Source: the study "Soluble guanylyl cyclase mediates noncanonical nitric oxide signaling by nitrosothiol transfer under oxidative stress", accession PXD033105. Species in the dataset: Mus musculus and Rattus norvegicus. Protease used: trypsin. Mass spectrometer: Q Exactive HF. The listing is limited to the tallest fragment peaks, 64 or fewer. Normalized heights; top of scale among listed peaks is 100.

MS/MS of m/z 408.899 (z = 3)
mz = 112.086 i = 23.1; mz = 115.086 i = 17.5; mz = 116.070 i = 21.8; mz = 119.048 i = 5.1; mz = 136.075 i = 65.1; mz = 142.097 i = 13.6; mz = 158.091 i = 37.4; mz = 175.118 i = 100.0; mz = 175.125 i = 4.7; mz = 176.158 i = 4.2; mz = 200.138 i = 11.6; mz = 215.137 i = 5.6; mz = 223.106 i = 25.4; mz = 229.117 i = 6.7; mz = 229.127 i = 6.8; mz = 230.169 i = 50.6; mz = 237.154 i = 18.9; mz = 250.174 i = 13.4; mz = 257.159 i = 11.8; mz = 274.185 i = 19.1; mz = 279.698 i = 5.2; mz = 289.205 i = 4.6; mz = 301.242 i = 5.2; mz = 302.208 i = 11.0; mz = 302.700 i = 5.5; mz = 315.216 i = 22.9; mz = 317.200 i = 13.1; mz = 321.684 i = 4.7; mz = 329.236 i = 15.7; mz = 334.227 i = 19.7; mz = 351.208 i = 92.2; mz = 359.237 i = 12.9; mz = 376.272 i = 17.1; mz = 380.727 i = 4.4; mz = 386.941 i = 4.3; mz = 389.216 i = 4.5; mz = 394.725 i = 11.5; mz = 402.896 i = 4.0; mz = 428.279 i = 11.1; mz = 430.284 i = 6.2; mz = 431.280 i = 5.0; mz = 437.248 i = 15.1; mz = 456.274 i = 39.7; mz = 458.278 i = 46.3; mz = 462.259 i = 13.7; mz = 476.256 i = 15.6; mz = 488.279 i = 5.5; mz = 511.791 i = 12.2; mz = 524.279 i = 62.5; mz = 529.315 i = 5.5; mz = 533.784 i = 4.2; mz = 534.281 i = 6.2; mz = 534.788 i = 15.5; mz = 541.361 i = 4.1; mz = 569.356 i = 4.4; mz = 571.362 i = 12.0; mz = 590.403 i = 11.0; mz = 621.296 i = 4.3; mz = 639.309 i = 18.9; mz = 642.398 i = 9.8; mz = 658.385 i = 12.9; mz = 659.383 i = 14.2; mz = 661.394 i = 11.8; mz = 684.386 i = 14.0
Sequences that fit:
  [TMT6plex]-SRLDSYVR	confident
Formula: C50[13C]4H90N15[15N]O16
Monoisotopic mass: 1223.6825 Da
Explained intensity: 57%
Bonds covered: 7 of 7
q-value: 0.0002
Protein match: Trafficking protein particle complex subunit 1 (Trappc1, Q5NCF2)
Species: Mus musculus
Annotated peaks:
175.118 → y1 +R
274.185 → y2 +V
437.248 → y3 +Y
524.279 → y4 +S
639.309 → y5 +D
317.200 → b1 +[TMT6plex]-S
237.154 → b2²⁺ +R
351.208 → b4²⁺ +LD
394.725 → b5²⁺ +S
476.256 → b6²⁺ +Y
158.091 → y1-NH3
257.159 → y2-NH3
621.296 → y5-H2O
456.274 → b2-NH3
569.356 → b3-NH3
684.386 → b4-NH3
289.205 → a1
402.896 → prec-H2O³⁺
229.117 → int. LD
112.086 → imm. R-NH3
136.075 → imm. Y
230.169 → cleaved tag